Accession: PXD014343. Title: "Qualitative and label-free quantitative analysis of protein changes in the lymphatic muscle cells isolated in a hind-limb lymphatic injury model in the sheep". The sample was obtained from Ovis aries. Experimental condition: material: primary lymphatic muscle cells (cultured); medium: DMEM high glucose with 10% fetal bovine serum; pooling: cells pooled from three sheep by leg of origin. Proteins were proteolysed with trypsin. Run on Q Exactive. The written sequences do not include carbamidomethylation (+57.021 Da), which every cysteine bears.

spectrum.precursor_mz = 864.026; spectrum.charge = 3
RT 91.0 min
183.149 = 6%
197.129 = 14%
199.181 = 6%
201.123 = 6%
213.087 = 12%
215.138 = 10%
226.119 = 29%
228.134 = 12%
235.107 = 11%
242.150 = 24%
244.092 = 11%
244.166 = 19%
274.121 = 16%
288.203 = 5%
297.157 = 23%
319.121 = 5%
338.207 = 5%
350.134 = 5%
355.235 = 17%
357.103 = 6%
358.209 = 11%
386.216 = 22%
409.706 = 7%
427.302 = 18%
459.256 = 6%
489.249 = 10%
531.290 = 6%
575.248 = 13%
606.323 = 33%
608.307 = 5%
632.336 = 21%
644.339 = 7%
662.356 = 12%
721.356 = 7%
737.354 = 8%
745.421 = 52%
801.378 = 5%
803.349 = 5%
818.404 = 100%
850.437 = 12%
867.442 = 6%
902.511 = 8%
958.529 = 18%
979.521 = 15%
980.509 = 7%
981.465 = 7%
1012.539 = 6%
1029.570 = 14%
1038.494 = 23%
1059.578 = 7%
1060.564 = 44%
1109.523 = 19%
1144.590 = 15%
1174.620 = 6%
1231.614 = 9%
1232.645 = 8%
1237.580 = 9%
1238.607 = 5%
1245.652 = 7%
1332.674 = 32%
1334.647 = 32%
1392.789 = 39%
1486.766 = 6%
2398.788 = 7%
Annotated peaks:
- internal PGA, 226.12
- y2+, 244.17
- internal PGAA, 297.16
- internal YEG, 350.13
- b4-H2O+, 357.10
- y3+, 358.21
- y7++, 409.71
- y4+, 459.26
- internal PDFTN, 575.25
- y5+, 606.32
- y6+, 721.36
- y7-NH3+, 801.38
- y7+, 818.40
- y8+, 981.47
- y9+, 1038.49
- y10+, 1109.52
- y12+, 1237.58
- y13+, 1334.65
Best hit: DGSDYEGWCWPGAAGYPDFTNPK
Match probability: 0.99
Also possible: none close
Mods: only the fixed ones
Share of listed intensity explained: 37%
Cleavages seen: 11 of 22
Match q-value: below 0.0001
Measured neutral mass: 2589.056 Da
Stretches of unproven order: D1-W10, G12-A13, P22-K23